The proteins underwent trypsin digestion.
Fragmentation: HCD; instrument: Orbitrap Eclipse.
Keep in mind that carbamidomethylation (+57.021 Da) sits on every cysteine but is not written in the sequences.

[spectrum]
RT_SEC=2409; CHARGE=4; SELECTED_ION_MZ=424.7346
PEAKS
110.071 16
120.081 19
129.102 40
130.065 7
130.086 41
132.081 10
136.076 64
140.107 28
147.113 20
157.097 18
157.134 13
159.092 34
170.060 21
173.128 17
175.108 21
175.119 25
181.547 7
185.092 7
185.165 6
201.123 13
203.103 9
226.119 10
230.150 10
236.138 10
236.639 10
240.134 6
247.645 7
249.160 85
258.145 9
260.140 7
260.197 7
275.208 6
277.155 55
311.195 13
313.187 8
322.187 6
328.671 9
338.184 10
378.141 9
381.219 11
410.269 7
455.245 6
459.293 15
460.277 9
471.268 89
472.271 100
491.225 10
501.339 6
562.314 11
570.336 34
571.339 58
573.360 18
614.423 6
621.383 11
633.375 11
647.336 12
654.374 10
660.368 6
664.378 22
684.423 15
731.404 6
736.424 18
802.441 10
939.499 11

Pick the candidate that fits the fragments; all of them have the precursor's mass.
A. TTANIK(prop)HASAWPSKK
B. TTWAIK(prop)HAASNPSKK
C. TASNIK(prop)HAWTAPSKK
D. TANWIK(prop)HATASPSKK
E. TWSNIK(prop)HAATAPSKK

B, peptide TTWAIK(prop)HAASNPSKK. Matched b and y ion counts: 5 for A, 11 for B, 4 for C, 4 for D and 4 for E.

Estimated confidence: 0.90
What each peak is: 110.071 -> imm H, 129.102 -> y1-H2O, 130.086 -> y1-NH3, 147.113 -> y1, 159.092 -> imm W, 175.108 -> a2, 185.092 -> b2-H2O, 203.103 -> b2, 230.150 -> y4++, 275.208 -> y2, 459.293 -> y4, 562.314 -> y10++, 654.374 -> y12++, 660.368 -> y6, 731.404 -> y7, 802.441 -> y8, 939.499 -> y9